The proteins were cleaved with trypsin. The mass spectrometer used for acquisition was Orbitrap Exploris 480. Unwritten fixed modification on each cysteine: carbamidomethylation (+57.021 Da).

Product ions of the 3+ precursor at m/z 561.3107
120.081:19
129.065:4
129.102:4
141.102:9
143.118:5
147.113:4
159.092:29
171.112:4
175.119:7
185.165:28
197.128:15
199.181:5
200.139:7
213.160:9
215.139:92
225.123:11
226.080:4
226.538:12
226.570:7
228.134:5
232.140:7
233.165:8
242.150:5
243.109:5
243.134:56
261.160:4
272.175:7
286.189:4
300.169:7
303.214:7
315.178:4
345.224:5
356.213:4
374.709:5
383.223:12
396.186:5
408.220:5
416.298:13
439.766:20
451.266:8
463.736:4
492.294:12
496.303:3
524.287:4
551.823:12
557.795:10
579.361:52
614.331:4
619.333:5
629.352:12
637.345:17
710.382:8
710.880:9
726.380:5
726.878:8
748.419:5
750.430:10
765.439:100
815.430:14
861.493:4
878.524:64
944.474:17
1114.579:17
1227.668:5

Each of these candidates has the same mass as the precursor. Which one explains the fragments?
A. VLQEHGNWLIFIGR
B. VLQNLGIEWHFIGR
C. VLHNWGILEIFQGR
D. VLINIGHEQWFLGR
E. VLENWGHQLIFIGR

Answer: B

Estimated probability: 0.99
Annotated peaks: imm W 159.092, a2+ 185.165, imm F 120.081, y9+ 1114.579, y7+ 944.474, y6+ 815.430, y4+ 492.294, y5+ 629.352, y9++ 557.795, b2+ 213.160, y12-NH3++ 726.878, y2+ 232.140, y1+ 175.119, y3+ 345.224, y10+ 1227.668, y6++ 408.220, y12-H2O++ 726.380, y7-H2O++ 463.736, y10++ 614.331, y5++ 315.178